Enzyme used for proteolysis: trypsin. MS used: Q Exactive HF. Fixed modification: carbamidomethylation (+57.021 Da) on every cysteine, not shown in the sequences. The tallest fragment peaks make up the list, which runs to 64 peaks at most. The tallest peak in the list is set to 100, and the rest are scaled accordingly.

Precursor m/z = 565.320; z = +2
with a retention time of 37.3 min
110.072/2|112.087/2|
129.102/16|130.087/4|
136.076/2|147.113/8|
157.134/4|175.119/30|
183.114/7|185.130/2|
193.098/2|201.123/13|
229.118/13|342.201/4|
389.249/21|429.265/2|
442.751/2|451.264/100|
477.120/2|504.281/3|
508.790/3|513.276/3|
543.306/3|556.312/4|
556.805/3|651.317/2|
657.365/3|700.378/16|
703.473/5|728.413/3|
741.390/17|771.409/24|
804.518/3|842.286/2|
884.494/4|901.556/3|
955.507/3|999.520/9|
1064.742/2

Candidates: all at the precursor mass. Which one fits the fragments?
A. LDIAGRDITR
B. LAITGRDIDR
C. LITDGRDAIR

LDIAGRDITR, option A. The b and y ions that match come to 7 for A, 3 for B and 3 for C.

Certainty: very high
Fragment annotation: 175.119 = y1 +R, 389.249 = y3 +IT, 504.281 = y4 +D, 451.264 = y8^2, 229.118 = b2 +LD, 342.201 = b3 +I, 741.390 = b7, 700.378 = y6-NH3, 771.409 = y7-NH3, 884.494 = y8-NH3, 442.751 = y8-NH3^2, 999.520 = y9-NH3, 201.123 = a2, 556.312 = precursor-H2O^2, 556.805 = precursor-NH3^2, 157.134 = IA-CO internal, 185.130 = IA internal, 112.087 = imm(R-NH3)